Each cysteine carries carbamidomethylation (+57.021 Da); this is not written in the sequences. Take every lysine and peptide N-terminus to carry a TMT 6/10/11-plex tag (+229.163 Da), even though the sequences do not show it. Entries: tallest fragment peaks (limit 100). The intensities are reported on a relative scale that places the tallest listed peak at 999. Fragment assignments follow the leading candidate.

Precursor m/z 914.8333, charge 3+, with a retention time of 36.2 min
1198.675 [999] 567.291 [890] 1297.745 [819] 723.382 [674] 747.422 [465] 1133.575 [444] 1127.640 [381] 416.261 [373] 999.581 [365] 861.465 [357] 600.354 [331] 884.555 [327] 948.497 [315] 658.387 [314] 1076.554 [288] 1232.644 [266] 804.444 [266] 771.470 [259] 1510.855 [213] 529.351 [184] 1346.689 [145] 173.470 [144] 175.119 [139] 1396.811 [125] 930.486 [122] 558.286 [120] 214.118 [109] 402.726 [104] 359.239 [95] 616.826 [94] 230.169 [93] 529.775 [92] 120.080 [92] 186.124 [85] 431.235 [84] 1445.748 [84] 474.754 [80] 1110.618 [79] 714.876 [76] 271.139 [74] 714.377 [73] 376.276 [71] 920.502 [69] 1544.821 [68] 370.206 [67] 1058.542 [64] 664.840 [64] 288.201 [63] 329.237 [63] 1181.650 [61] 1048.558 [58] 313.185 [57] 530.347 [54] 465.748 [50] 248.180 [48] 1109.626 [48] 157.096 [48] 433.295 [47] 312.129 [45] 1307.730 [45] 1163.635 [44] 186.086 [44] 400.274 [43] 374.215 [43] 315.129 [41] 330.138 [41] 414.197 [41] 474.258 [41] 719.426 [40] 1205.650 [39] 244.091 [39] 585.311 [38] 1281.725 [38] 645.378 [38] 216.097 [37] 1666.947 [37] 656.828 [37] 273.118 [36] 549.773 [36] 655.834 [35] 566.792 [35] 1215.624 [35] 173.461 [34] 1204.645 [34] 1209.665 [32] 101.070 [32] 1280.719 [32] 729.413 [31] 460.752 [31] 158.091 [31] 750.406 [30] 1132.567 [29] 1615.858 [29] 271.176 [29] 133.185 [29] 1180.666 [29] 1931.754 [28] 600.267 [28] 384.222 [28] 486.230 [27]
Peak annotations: y1 175.119 | y2 288.201 | y3 359.239 | y4 416.261 | y6 658.387 | y7 771.470 | y8 884.555 | y9 999.581 | y10 1127.640 | y11 1198.675 | y12 1297.745 | y13 1396.811 | y14 1510.855 | y16 1666.947 | b1 329.237 | b2 400.274 | b4 600.354 | b5 747.422 | b6 804.444 | b7 861.465 | b8 948.497 | b9 1076.554 | b10 1133.575 | b11 1232.644 | b12 1346.689 | b13 1445.748 | b14 1544.821 | b15 1615.858 | y1-NH3 158.091 | y2-NH3 271.176 | y10-H2O 1109.626 | y10-NH3 1110.618 | y11-H2O 1180.666 | y11-NH3 1181.650 | y12-NH3 1280.719 | b5-H2O 729.413 | b8-H2O 930.486 | b9-H2O 1058.542 | b11-NH3 1215.624 | a5 719.426 | a8 920.502 | a9 1048.558 | a11 1204.645 | internal-GV 157.096 | internal-QG 186.086 | internal-VN-CO 186.124 | internal-VN 214.118 | internal-SQ 216.097 | internal-QD 244.091 | internal-GVN 271.139 | internal-GSQ 273.118 | internal-VNV 313.185 | internal-AQD 315.129 | internal-GGSQ 330.138 | internal-GVNV 370.206 | internal-NVVA 384.222 | internal-VAQD 414.197 | imm. Q 101.070 | imm. F 120.080 | intact tag 230.169 | a11 isotope 1205.650 | y12-NH3 isotope 1281.725
Assignment: VAEAFGGSQGVNVVAQDLLEIGALR [99%]
Modified residues: only the fixed ones
Chemical formula: C118[13C]4H201N32[15N]O38
Error: -4.9 ppm
Explained intensity: 72%
Bonds covered: 22 of 24
Source protein: Importin N-terminal domain-containing protein (CTHT_0058700, G0SCX4)
Protein positions: 805-829
Observed mass: 2741.478 Da
Stretches of unproven order: E3-A4, E20-I21

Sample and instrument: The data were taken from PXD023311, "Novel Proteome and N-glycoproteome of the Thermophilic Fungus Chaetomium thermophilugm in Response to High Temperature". Origin (species): Thermochaetoides thermophila. Sample details: strain: CGMCC 3.17990; material: mycelium; medium: CCM medium; time: 3 days growth; temperature: 30, 50 and 55 °C mixed in one TMT set; fraction: 9. Digest: trypsin. How were the spectra acquired? On Q Exactive Plus, using HCD.